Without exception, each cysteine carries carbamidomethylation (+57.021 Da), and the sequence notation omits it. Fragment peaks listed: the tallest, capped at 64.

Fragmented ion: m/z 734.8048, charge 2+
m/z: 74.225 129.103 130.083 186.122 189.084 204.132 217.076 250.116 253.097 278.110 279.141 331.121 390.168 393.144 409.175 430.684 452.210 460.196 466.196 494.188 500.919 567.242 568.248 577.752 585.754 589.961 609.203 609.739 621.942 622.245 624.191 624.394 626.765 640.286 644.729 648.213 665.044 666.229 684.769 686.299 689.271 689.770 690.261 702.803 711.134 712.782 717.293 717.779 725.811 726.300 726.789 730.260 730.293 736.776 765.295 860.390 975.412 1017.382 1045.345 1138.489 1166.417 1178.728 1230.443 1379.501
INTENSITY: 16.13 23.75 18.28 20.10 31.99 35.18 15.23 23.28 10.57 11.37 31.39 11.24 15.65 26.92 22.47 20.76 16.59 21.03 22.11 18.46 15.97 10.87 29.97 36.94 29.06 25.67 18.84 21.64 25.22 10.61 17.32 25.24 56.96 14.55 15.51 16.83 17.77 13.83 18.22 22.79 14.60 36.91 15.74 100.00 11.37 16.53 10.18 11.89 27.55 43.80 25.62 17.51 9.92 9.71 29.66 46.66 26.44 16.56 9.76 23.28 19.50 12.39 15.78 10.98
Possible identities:
* TDNYDGVHDM(ox)TGK: 0.99
Modified residues: oxidation on M10
Precursor mass error: +1.0 ppm
Share of listed intensity explained: 43%
Cleavages seen: 9 of 12
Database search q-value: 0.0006
Taxon: Haloferax mediterranei
Identified fragments: y1-NH3 at 130.083; y2-H2O at 186.122; a2 at 189.084; y2 at 204.132; b3 at 331.121; y4 at 452.210; b4 at 494.188; y5 at 567.242; b5 at 609.203; y11++ at 626.765; b6-H2O at 648.213; b6 at 666.229; y6-H2O at 686.299; parent-CH4SO++ at 702.803; parent-H2O++ at 725.811; parent-NH3++ at 726.300; b7 at 765.295; y8 at 860.390; y9 at 975.412; b9 at 1017.382; y10 at 1138.489

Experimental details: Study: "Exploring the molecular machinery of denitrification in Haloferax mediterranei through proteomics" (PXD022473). The sample derives from Haloferax mediterranei ATCC 33500. Recorded for this sample: strain: R-4 (ATCC 33500); material: membrane fraction (detergent micelles); genotype: wild type; treatment: anaerobic with 50 mM nitrate (denitrifying); time: 6 days anaerobic incubation; medium: 20% salt water with 0.5% yeast extract; extract: Triton X-100 solubilised membrane proteins; method: reversed-phase peptide LC, positive ESI QTOF, Auto MS/MS. The sample was digested using trypsin. Peptide fragmentation: CID.